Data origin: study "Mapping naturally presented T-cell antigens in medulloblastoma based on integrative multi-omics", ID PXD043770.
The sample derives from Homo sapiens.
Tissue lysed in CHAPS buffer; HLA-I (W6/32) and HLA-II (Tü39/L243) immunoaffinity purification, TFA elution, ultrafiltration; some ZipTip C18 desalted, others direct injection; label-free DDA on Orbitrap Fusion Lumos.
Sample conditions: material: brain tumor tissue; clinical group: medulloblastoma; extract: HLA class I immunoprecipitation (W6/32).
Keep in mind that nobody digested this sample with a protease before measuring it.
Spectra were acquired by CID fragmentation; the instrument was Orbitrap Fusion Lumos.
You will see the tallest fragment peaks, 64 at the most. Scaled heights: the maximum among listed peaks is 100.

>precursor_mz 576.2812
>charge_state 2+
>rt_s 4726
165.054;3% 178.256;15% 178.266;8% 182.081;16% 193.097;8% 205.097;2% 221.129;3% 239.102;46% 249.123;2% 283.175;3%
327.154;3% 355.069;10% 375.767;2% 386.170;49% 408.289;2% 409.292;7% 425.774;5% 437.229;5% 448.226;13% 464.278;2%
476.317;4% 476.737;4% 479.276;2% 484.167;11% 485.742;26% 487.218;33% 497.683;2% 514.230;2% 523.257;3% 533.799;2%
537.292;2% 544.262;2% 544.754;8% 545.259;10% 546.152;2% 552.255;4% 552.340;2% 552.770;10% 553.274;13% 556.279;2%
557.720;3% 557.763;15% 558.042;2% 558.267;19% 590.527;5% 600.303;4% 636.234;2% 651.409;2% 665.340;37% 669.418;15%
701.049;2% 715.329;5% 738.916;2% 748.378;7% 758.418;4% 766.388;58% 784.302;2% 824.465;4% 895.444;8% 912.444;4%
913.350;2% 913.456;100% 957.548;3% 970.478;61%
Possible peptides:
1. HWIDLTFGY (0.99)
Bonds covered: 6 of 8
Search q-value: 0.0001
From protein: WD repeat-containing protein 81 (WDR81, Q562E7)
Observed mass: 1150.548 Da
Order taken from the database: H1-I3
Fragment annotation:
182.081: y1
239.102: y2
386.170: y3
487.218: y4
600.303: y5
715.329: y6
437.229: b3
552.255: b4
665.340: b5
766.388: b6
913.456: b7
970.478: b8
485.742: b8(2+)
748.378: b6-H2O
895.444: b7-H2O
448.226: b7-H2O(2+)
476.737: b8-H2O(2+)
205.097: int FG
221.129: int TF-CO
249.123: int TF